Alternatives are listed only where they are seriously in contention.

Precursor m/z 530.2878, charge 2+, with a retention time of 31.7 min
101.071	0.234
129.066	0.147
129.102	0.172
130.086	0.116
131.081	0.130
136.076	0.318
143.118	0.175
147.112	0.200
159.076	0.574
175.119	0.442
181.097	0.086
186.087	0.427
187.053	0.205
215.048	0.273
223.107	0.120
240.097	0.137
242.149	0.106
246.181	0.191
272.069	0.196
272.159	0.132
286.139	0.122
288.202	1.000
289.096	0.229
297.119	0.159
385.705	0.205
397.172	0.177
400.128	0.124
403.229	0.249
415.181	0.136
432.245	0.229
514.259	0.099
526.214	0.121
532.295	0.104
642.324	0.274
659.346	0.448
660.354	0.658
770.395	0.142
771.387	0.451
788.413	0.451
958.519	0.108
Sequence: TGLQEVE[Carbamidomethyl]VK
Confidence: 0.85
Modified residues: carbamidomethylation on E7 | Precursor mass error: +0.2 ppm | Intensity explained: 44% | Protein match: Complement C3 (C3, P01024) | Residues: 905-913 | Organism: Homo sapiens | Precursor neutral mass: 1058.561 Da
Assigned peaks:
y1 147.112
y2 246.181
y3 432.245
y5 660.354
y6 788.413
y8 958.519
b2 159.076
b3 272.159
y1-H2O 129.102
y1-NH3 130.086
y6-H2O 770.395
y6-NH3 771.387
y6-H2O 2+ 385.705
a2 131.081
internal EVE[Carbamidomethyl]-H2O 397.172
internal EVE[Carbamidomethyl] 415.181
imm(Q) 101.071

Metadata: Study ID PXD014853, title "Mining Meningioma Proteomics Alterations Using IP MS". The sample was sourced from Homo sapiens. Conditions of this sample: material: brain tumor tissue lysate; treatment: immunoprecipitation with anti-ANXA2 antibody; extract: ANXA2 immunoprecipitate, SDS-PAGE separated. The digestion used trypsin. MS instrument: Q Exactive | fragmentation: HCD.